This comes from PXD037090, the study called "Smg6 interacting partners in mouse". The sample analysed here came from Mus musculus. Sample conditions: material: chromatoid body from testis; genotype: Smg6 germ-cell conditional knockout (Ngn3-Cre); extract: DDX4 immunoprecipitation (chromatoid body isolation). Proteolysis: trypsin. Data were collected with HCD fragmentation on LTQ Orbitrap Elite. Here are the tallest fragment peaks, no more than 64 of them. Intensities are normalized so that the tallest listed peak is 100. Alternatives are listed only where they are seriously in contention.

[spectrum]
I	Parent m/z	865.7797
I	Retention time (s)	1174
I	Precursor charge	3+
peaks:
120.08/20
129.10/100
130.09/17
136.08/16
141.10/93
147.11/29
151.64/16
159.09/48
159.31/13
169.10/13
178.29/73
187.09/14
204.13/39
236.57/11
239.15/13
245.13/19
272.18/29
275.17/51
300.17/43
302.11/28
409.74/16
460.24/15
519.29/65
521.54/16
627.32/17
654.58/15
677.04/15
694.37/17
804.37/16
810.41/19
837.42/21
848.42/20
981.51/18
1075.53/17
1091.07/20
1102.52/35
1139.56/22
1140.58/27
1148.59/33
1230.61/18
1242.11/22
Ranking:
1) IWDTTQKEHLLKYEYQPFAGK - 99%
Modified residues: none
Calculated monoisotopic mass: 2594.3169 Da
Share of listed intensity explained: 56%
Organism: Mus musculus
Measured neutral mass: 2594.317 Da
Annotated peaks:
147.11 y1
204.13 y2
275.17 y3
519.29 y5
810.41 y7
1102.52 y9
1230.61 y10
1091.07 y18++
1148.59 y19++
300.17 b2
129.10 y1-H2O
130.09 y1-NH3
981.51 y16-NH3++
272.18 a2
245.13 internal PF
302.11 internal WD
120.08 imm. F
136.08 imm. Y
159.09 imm. W